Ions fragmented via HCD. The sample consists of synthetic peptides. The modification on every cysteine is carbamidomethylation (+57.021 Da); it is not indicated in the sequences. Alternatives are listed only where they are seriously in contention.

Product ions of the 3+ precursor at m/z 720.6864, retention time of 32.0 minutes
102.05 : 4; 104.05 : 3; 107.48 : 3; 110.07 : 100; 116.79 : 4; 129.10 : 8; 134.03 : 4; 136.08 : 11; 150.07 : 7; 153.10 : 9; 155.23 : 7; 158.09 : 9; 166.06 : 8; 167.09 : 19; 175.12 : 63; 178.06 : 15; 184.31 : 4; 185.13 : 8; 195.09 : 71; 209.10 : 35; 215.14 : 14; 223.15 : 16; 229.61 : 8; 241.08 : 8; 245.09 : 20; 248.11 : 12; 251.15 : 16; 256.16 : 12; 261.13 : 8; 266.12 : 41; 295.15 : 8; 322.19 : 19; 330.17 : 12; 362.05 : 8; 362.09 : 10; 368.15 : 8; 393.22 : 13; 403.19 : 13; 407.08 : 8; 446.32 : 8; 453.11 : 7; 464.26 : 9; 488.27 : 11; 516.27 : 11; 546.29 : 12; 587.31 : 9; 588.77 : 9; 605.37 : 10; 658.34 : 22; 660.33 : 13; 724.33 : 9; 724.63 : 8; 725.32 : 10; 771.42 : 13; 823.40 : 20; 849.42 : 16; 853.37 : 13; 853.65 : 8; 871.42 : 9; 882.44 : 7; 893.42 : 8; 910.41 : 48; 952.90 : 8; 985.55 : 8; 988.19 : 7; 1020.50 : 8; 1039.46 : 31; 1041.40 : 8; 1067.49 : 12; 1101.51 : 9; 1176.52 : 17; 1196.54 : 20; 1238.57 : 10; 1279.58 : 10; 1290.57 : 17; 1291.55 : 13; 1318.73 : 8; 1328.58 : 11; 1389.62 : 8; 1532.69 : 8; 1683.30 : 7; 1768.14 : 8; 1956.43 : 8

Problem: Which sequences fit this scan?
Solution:
1. GHAHLAALVNHESYNFSHR - 99%

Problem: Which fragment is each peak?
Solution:
imm H: 110.07
b(2): 195.09
y(1): 175.12
y(7): 910.41
b(3): 266.12
int. HA: 209.10
y(8): 1039.46
b(7): 658.34
y(6): 823.40
a(2): 167.09
int. AHL: 322.19
y(10): 1290.57
y(9): 1176.52
int. HL-CO: 223.15
int. HL: 251.15
int. AHLA: 393.22
b(4): 403.19
y(5): 660.33
b(8): 771.42
y(4): 546.29
b(3)-H2O: 248.11
int. LAA: 256.16
a(5): 488.27
imm Y: 136.08
b(5): 516.27
y(9)++: 588.77
b(6): 587.31
y(1)-NH3: 158.09
int. LVNH: 464.26
y(11): 1389.62
int. LA: 185.13
imm E: 102.05

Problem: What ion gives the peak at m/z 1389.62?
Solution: m/z 1389.62 represents y(11), namely the last 11 residues (VNHESYNFSHR), charge 1+.

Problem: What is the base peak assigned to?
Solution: The peak at m/z 110.07 is assigned to imm H, which represents the immonium ion of histidine.